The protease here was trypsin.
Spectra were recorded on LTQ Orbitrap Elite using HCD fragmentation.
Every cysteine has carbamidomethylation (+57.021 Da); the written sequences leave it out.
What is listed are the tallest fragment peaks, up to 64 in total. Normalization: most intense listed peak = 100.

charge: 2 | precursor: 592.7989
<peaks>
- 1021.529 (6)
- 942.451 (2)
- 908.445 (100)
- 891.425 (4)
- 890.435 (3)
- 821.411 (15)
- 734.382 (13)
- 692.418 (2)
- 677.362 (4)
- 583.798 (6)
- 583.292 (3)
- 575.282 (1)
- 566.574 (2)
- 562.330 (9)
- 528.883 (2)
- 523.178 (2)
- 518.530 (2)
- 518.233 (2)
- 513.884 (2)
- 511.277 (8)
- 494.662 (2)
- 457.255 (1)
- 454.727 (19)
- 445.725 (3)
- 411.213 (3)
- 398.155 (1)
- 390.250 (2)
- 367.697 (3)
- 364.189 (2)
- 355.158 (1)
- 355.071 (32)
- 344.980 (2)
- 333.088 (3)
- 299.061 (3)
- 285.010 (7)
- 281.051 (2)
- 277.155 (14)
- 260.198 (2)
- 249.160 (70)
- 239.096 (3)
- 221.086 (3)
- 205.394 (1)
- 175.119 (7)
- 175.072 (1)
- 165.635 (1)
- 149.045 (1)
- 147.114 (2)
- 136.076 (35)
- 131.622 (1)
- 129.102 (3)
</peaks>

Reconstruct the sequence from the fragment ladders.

The 2+ precursor at m/z 592.7989 corresponds to a neutral mass of 1183.583 Da.

From the C-terminus, the y series, with water plus one proton (19.018) as its origin:
y1 175.119: +156.101 = R
y3 390.250: +215.131 = possibly K + S (order not shown)
y5 562.330: +172.080 = possibly A + T (order not shown)
y6 677.362: +115.032 = D
y7 734.382: +57.020 = G
y8 821.411: +87.029 = S
y9 908.445: +87.034 = S
y10 1021.529: +113.084 = L/I
Remaining mass between the last y ion and MH+: 163.06 = Y

b series, read from the N-terminus, starting from a proton (1.007):
b2 277.155: +276.148 = possibly L/I + Y (order not shown)
b3 364.189: +87.034 = S

Together the steps give YLSSGD[gap 172.080][gap 215.131]R, with each open stretch written as its mass. Leu and Ile weigh the same, so both are written L.

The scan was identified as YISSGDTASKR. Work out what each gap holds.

172.080 = TA (calculated 172.085)
215.131 = SK (calculated 215.127)
Total: 1183.583 Da calculated, 1183.583 Da from the precursor.

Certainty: confident, 99%
Peak annotations: 136.076 [Y immonium] | 175.072 [internal SS] | 175.119 [y1] | 249.160 [a2] | 277.155 [b2] | 364.189 [b3] | 367.697 [y7++] | 390.250 [y3] | 411.213 [y8++] | 445.725 [y9-H2O++] | 454.727 [y9++] | 511.277 [y10++] | 562.330 [y5] | 583.798 [p-H2O++] | 677.362 [y6] | 734.382 [y7] | 821.411 [y8] | 890.435 [y9-H2O] | 891.425 [y9-NH3] | 908.445 [y9] | 1021.529 [y10]